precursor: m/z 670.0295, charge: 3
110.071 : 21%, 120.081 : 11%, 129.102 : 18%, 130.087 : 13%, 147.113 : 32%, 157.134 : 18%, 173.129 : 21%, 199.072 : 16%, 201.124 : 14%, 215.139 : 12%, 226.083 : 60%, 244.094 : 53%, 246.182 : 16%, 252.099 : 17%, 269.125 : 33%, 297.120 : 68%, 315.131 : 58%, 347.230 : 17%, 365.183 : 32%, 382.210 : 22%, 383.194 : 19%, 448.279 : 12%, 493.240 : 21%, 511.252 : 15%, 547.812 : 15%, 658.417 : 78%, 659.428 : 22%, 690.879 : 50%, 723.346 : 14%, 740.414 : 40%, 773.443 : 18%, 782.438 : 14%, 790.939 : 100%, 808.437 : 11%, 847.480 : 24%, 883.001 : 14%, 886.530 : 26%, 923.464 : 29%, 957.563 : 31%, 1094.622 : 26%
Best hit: ENAITVGTQHALDPLTTVK - 0.99
PTMs: none | Chemical formula: C87H146N24O30 | Precursor error: +1.5 ppm | Share of listed intensity explained: 75% | Bond coverage: 14 of 18 | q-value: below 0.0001 | Neutral mass: 2007.067 Da | Stretches of unproven order: E1-N2, G7-Q9, P14-L15
Peaks accounted for: 790.939 [y15++]; 658.417 [y6+]; 297.120 [b3-H2O+]; 226.083 [b2-H2O+]; 315.131 [b3+]; 244.094 [b2+]; 690.879 [y13++]; 740.414 [y14++]; 147.113 [y1+]; 957.563 [y9+]; 886.530 [y8+]; 1094.622 [y10+]; 847.480 [y16++]; 110.071 [H immonium]; 173.129 [int. TV-CO]; 129.102 [y1-H2O+]; 773.443 [y7+]; 347.230 [y3+]; 246.182 [y2+]; 511.252 [b5-H2O+]; 547.812 [y10++]; 883.001 [y17++]; 201.124 [int. TV]; 130.087 [y1-NH3+]; 448.279 [y4+]; 215.139 [int. IT]

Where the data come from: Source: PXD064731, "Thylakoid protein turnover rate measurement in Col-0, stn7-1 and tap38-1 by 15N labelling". Sample source (organism): Arabidopsis thaliana. The study asks how state transitions affect thylakoid protein turnover in Arabidopsis. In vivo 15N labelling was used to measure turnover rates in wild type Col-0 and in stn7-1 and tap38-1 knockout mutants, which are locked in State I and State II respectively. Only two wild-type runs, at labelling time points T0 and T1, are present here. Thylakoid proteins reduced (TCEP), alkylated (iodoacetamide), trypsin in-solution digest, C18 desalting; nano-LC (Ultimate 3000, PepMap C18) on Orbitrap Exploris 240 with a long acetonitrile gradient; 15N metabolic labelling for turnover. Sample conditions: strain: Col-0; genotype: wild type; treatment: 15N metabolic labelling. enzyme=trypsin. Run on Orbitrap Exploris 240, fragmented with HCD.